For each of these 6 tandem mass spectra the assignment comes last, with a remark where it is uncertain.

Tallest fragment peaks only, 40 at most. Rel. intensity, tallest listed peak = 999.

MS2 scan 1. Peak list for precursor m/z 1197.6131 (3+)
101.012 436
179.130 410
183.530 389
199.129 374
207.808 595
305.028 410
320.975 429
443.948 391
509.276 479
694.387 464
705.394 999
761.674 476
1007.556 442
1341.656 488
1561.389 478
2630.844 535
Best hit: TTVALHAIAEVQQQGGQAAFIDAEHALDPVYAQK
Match probability: 0.60
Could also be: something else 0.40
Peaks accounted for:
705.394,y(6)
1341.656,y(12)
509.276,y(4)
694.387,b(7)
1007.556,b(10)

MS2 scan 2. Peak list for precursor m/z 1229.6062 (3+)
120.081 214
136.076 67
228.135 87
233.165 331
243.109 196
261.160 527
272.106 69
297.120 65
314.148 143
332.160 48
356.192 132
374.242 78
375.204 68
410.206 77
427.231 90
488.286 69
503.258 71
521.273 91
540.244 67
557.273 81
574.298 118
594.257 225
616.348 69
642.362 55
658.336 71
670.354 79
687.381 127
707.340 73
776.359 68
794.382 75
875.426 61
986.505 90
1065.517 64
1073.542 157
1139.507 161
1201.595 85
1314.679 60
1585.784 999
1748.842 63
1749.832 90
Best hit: IFLNQAPFSFDLSVMDLYPC[+71.0371]LQSGGTLHC[+71.0371]VTK
Match probability: 0.90
Protein: D-alanine--D-alanyl carrier protein ligase (dltA, P39581)
Peaks accounted for:
1585.784,y(14)
261.160,b(2)
233.165,a(2)
594.257,internal PFSFD
120.081,immonium F
243.109,internal NQ
1073.542,y(10)
314.148,internal NQA
356.192,internal LNQ
687.381,b(6)
521.273,y(4)
986.505,y(9)
427.231,internal LNQA
1749.832,y(15) iso1
228.135,internal LN
1201.595,y(11)
670.354,b(6)-17
374.242,b(3)
707.340,internal PFSFDL
658.336,y(5)
503.258,y(4)-18
488.286,b(4)
616.348,b(5)
272.106,internal PC[+71.0371]
375.204,internal FLN
136.076,immonium Y
1748.842,y(15)
1314.679,y(12)
332.160,internal PFS

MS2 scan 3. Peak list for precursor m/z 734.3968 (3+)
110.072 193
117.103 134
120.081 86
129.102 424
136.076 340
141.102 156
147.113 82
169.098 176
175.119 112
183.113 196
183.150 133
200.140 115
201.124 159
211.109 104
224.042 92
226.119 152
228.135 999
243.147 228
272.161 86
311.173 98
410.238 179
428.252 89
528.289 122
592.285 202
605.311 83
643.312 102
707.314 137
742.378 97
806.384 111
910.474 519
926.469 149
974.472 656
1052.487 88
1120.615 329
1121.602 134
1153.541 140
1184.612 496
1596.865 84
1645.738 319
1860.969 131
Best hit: GAVLSIAYNKPIPAVDGNVM[+15.9949]R
Match probability: 0.90
Modifications: oxidation on M20; Calculated monoisotopic mass: 2200.1674 Da; Protein: Adenine DNA glycosylase (mutY, O31584)
Peaks accounted for:
228.135,b(3)
974.472,y(9)
910.474,y(9)-64
1184.612,y(11)
136.076,immonium Y
1120.615,y(11)-64
243.147,internal NK
592.285,y(5)
183.113,internal LS-18
410.238,b(5)-18
169.098,internal PA
201.124,internal LS
141.102,internal PA-28
707.314,y(6)
1860.969,y(17)
528.289,y(5)-64
200.140,a(3)
175.119,y(1)
806.384,y(7)
428.252,b(5)
272.161,internal SIA

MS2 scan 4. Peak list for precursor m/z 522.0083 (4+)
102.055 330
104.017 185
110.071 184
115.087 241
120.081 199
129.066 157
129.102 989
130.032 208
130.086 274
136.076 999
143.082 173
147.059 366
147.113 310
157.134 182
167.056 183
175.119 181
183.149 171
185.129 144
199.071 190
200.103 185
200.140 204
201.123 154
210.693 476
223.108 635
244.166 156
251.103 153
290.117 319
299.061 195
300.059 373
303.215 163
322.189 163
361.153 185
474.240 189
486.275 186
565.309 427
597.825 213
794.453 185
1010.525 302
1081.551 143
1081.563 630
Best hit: AAM[+15.9949]ALNC[+71.0371]EIATDTKFDRK
Match probability: 0.90
Protein: Aspartyl/glutamyl-tRNA(Asn/Gln) amidotransferase subunit B (gatB, O30509)
Peaks accounted for:
129.102,y(1)-18
1081.563,y(9)
565.309,y(4)
102.055,immonium E
290.117,b(3)
147.113,y(1)
1010.525,y(8)
130.086,y(1)-17
115.087,a(2)
597.825,y(10)(2+)
120.081,immonium F
474.240,b(5)
361.153,b(4)
794.453,y(6)
143.082,b(2)
303.215,y(2)

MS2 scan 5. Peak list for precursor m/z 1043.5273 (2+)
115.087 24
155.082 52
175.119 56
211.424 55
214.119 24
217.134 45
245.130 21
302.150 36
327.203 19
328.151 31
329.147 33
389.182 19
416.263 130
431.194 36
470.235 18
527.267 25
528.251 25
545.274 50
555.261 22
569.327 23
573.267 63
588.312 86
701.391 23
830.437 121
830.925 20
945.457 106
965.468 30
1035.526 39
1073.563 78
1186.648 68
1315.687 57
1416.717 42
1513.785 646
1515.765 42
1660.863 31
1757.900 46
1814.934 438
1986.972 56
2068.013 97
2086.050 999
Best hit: VGDGPFPTELKDEIGDQIR
Match probability: 0.99
Modifications: none; Calculated monoisotopic mass: 2085.0378 Da; Protein: Adenylosuccinate synthetase (purA, P29726)
Peaks accounted for:
2086.050,prec
1513.785,y(13)
1814.934,y(16)
416.263,y(3)
830.437,y(7)
945.457,y(8)
588.312,y(5)
1073.563,y(9)
1186.648,y(10)
573.267,b(6)
1315.687,y(11)
1986.972,y(18)
175.119,y(1)
155.082,internal GP
545.274,a(6)
1757.900,y(15)
217.134,internal PF-28
1416.717,y(12)
302.150,internal GPF
329.147,b(4)
1660.863,y(14)
328.151,internal PTE
965.468,y(17)(2+)
701.391,y(6)
569.327,internal PTELK
555.261,b(6)-18
245.130,internal PF
830.925,y(14)(2+)

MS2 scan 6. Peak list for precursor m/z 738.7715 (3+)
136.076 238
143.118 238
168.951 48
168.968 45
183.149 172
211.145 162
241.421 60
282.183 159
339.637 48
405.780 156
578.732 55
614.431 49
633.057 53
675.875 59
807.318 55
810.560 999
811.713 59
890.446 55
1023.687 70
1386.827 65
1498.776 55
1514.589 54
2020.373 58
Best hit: GIPLAYAAASYLNVPVVIVRK
Match probability: 0.60
Could also be: something else 0.40
Peaks accounted for:
810.560,y(7)
143.118,a(2)
136.076,immonium Y
183.149,internal IP-28
211.145,internal IP
405.780,y(7)(2+)
1023.687,y(9)
1386.827,y(12)
614.431,y(5)

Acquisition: Source species: Bacillus subtilis subsp. subtilis str. 168. Proteins were digested with trypsin. Instrument used: Q Exactive.